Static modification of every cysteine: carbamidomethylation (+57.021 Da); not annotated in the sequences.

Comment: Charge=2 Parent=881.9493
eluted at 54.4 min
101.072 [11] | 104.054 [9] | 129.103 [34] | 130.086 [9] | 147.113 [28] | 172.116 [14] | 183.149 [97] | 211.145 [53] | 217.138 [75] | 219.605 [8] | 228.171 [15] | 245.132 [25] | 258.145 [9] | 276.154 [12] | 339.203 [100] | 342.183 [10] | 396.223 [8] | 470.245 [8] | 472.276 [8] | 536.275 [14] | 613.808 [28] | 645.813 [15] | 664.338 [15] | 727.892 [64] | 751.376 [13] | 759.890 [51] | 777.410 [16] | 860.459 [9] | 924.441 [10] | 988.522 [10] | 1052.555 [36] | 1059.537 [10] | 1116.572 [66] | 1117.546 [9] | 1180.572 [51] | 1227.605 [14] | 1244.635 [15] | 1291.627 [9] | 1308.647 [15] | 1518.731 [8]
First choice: MLPLQGAQM(+15.99)LQM(+15.99)LEK, 0.99
Theoretical neutral mass: 1761.8827 Da
Precursor error: +0.7 ppm
Bond coverage: 10 of 14
Source protein: Glycine N-acyltransferase (GLYAT, Q6IB77)
Peak identities:
  101.072 Imm-Q
  104.054 Imm-M
  129.103 y1-18
  130.086 y1-17
  147.113 y1
  217.138 a2
  245.132 b2
  258.145 y2-18
  276.154 y2
  339.203 internal PLQ
  342.183 b3
  396.223 internal PLQG
  472.276 y4-64
  536.275 y4
  645.813 y11-18(2+)
  664.338 y5
  727.892 y13-64(2+)
  751.376 y13-17(2+)
  759.890 y13(2+)
  777.410 y6
  860.459 y7-64
  924.441 y7
  1116.572 y10-64
  1180.572 y10
  1227.605 b11
  1244.635 y11-64
  1291.627 y11-17
  1308.647 y11

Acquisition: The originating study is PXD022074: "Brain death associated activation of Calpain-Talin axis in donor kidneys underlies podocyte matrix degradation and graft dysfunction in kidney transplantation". In terms of species, the sample is from Homo sapiens. Recorded for this sample: run type: fraction series; material: kidney cortex biopsy, pooled; fraction: gel slice 17. Proteins were subjected to digestion with trypsin. What were the spectra measured on? Q Exactive HF.